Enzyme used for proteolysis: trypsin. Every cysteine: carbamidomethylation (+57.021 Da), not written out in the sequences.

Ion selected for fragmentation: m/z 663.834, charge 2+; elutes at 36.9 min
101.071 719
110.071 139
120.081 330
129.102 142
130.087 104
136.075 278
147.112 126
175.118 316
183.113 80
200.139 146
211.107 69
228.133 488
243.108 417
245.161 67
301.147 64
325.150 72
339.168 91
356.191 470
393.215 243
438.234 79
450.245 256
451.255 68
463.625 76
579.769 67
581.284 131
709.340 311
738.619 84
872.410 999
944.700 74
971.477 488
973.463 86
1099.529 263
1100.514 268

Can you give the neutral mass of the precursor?
With 1.00728 as the proton mass, (m/z − 1.00728) × 2 = 1325.653 Da.

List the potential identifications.
INQVYQMGFAR
Estimated confidence: 99%

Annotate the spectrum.
- y1 +R, 175.118
- y4 +GFA, 450.245
- y5 +M, 581.284
- y6 +Q, 709.340
- y7 +Y, 872.410
- y8 +V, 971.477
- y9 +Q, 1099.529
- b2 +IN, 228.133
- b3 +Q, 356.191
- b2-NH3, 211.107
- b3-NH3, 339.168
- b4-NH3, 438.234
- a2, 200.139
- internal NQ, 243.108
- imm(Q), 101.071
- imm(F), 120.081
- imm(Y), 136.075

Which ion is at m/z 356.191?
The ion b3 gives the peak at m/z 356.191; it corresponds to the first 3 residues (INQ), charge 1+.

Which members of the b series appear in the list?
b2 and b3.

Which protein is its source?
Hop family outer membrane protein HopI (hopI, A0A7K1P1D7, Helicobacter pylori), residues 506 to 516.

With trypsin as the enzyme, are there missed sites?
No, none.